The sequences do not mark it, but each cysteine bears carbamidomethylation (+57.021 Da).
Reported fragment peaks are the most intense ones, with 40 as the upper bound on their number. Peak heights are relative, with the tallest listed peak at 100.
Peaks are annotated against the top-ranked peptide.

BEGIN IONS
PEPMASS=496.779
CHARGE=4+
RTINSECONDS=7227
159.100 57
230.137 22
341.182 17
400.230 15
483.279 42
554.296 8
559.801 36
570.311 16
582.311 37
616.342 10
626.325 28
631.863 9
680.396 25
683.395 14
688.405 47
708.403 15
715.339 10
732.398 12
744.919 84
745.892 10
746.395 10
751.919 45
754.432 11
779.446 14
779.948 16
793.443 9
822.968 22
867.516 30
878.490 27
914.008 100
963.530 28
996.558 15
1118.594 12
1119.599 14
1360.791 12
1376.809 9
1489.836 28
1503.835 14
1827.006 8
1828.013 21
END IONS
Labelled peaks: 400.23: y4 | 159.10: z1 +R | 230.14: z2 +A | 483.28: z5 +VPG | 570.31: z6 +S | 683.40: z7 +L | 754.43: z8 +A | 867.52: z9 +L | 996.56: z10 +E | 680.40: z13(2+) +LLH | 744.92: z14(2+) +E | 822.97: z15(2+) +R | 341.18: c3 +EPP | 626.33: c5 +RE | 1118.59: c9 | 559.80: c9(2+) | 616.34: c10(2+) +L | 708.40: c12(2+) +AL | 751.92: c13(2+) +S | 878.49: c16(2+) +VPG | 1827.01: c17 +A | 914.01: c17(2+) | 1360.79: z13+H | 1489.84: z14+H | 1119.60: c9 13C
Peptide: EPPRELLHELALSVPGAR
Reliability: 99%
Mods: none | Calculated mass: 1983.0902 Da | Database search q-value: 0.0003 | Protein: V-set and transmembrane domain-containing protein 2B (Vstm2b, Q9JME9) | Position in protein: 70-87 | Neutral mass: 1983.087 Da | Order taken from the database: E1-P3, L6-H8, V14-G16

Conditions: Organism(s): Mus musculus. The sample: material: hippocampal synaptosomes; treatment: DSSO cross-linking. Protein cleavage by trypsin. Acquisition details: instrument LTQ Orbitrap, fragmentation ETD.